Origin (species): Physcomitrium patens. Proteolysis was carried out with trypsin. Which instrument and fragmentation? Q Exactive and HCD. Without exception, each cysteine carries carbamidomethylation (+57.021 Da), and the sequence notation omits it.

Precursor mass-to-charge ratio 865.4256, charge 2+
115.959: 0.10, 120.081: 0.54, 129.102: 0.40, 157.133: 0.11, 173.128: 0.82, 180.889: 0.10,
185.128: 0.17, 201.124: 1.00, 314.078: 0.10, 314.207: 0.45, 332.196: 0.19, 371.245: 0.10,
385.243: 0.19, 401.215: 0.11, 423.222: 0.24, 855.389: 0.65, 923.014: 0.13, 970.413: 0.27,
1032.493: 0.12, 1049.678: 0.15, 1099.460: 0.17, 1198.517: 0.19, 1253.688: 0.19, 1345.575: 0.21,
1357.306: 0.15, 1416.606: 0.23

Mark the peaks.
423.22: y3 +KFE
855.39: y7
970.41: y8 +D
1099.46: y9 +E
1198.52: y10 +V
1345.58: y11 +F
1416.61: y12 +A
201.12: b2 +SI
314.21: b3 +I
385.24: b4 +A
173.13: a2
157.13: internal IA-CO
185.13: internal IA
332.20: internal IAF
120.08: imm. F

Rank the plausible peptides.
SIIAFVEDPDGYKFE (confident)

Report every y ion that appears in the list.
y3, y7, y8, y9, y10, y11 and y12.

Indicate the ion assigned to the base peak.
Ion b2 is the peak at m/z 201.124: the first 2 residues (SI), charge 1+.

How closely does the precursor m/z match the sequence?
We calculate m/z 865.4196, so the error is +6.9 ppm.